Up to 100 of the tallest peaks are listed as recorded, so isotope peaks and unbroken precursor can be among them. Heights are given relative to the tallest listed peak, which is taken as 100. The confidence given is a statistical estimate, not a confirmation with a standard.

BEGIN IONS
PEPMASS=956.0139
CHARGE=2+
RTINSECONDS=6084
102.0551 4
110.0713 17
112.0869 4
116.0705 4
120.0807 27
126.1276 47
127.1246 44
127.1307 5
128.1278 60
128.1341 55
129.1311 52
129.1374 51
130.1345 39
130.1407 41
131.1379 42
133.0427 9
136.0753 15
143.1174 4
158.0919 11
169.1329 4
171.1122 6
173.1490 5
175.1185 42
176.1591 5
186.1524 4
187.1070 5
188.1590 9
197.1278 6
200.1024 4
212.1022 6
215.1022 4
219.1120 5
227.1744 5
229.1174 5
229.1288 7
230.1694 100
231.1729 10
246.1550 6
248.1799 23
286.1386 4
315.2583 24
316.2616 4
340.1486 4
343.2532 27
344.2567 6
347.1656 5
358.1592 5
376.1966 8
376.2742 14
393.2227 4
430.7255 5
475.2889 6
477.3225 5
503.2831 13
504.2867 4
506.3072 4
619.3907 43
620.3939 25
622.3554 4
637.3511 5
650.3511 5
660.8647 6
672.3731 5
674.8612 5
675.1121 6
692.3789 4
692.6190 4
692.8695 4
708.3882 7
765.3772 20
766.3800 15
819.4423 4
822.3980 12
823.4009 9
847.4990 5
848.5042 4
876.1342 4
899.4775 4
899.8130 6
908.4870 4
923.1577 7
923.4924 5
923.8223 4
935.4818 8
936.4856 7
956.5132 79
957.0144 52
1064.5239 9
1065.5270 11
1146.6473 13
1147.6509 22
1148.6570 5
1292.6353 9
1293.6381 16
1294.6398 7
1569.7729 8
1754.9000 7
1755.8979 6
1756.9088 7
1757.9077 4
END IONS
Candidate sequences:
- [+229.1629]-LC[+57.0215]FDGIEIDILFAR	0.99
Modified residues: a TMT 6/10/11-plex tag on the N-terminus and carbamidomethylation on C2
Formula: C85[13C]4H140N19[15N]O24S
Theoretical neutral mass: 1910.0175 Da
Share of listed intensity explained: 68%
Cleavages seen: 12 of 13
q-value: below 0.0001
Fragment annotation: 175.1185 -> y1 | 246.1550 -> y2 | 393.2227 -> y3 | 506.3072 -> y4 | 619.3907 -> y5 | 847.4990 -> y7 | 1146.6473 -> y10 | 343.2532 -> b1 | 503.2831 -> b2 | 650.3511 -> b3 | 765.3772 -> b4 | 822.3980 -> b5 | 935.4818 -> b6 | 1064.5239 -> b7 | 1292.6353 -> b9 | 158.0919 -> y1-NH3 | 229.1288 -> y2-NH3 | 376.1966 -> y3-NH3 | 315.2583 -> a1 | 475.2889 -> a2 | 622.3554 -> a3 | 286.1386 -> int DGI | 340.1486 -> int EID-H2O | 358.1592 -> int EID | 102.0551 -> immonium E | 112.0869 -> immonium R-NH3 | 120.0807 -> immonium F | 133.0427 -> immonium C(cam) | 230.1694 -> cleaved tag | 126.1276 -> reporter | 127.1246 -> reporter | 127.1307 -> reporter | 128.1278 -> reporter | 128.1341 -> reporter | 129.1311 -> reporter | 129.1374 -> reporter | 130.1345 -> reporter | 130.1407 -> reporter | 131.1379 -> reporter | 231.1729 -> cleaved tag M+1 | 316.2616 -> a1 M+1 | 344.2567 -> b1 M+1 | 504.2867 -> b2 M+1 | 620.3939 -> y5 M+1 | 766.3800 -> b4 M+1 | 823.4009 -> b5 M+1 | 848.5042 -> y7 M+1 | 936.4856 -> b6 M+1 | 1065.5270 -> b7 M+1

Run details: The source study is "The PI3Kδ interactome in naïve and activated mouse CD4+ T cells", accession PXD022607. The sample originates from Mus musculus. Sample details: material: CD4+ T cell blasts; extract: streptavidin affinity purification; mixed: p110δ-AviTag vs control pull-down, unstimulated vs TCR-stimulated. Proteolysis was carried out with trypsin. The fragmentation method was HCD, and the measurements were made on Q Exactive Plus.